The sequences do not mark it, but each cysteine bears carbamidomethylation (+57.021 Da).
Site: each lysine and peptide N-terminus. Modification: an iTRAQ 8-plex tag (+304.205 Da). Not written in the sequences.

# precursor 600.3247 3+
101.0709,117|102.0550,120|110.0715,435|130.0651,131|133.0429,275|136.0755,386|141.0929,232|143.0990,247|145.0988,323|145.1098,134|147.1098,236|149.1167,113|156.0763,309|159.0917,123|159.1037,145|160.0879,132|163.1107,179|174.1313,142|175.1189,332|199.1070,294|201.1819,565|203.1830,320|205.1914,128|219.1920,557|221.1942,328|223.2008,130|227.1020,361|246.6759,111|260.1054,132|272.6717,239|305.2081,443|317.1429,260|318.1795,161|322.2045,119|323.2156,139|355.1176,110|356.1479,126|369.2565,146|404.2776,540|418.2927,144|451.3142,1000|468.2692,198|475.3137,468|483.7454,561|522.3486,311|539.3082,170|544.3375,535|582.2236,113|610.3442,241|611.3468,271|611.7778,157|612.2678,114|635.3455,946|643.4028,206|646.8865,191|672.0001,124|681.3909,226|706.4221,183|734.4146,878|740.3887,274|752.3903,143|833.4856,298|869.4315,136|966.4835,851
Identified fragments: {"102.0550": "immonium E", "133.0429": "immonium C(cam)", "404.2776": "b1", "451.3142": "y1", "475.3137": "b2", "483.7454": "y5++", "611.3468": "y2", "635.3455": "b3", "706.4221": "a4", "734.4146": "b4", "740.3887": "y3", "833.4856": "b5", "869.4315": "y4", "966.4835": "y5"}
What it could be: {"VACVVPEECK": 0.99}
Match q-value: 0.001; Protein match: Sodium/glucose cotransporter 4 (C7M84_022026, A0A423UBD4); Residues: 353-362; Species: Penaeus vannamei

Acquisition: The sample was prepared from Penaeus vannamei. Recorded for this sample: material: hepatopancreas; treatment: white spot syndrome virus infection; time: 12 h post infection. The protease used was trypsin. The instrument was Q Exactive HF.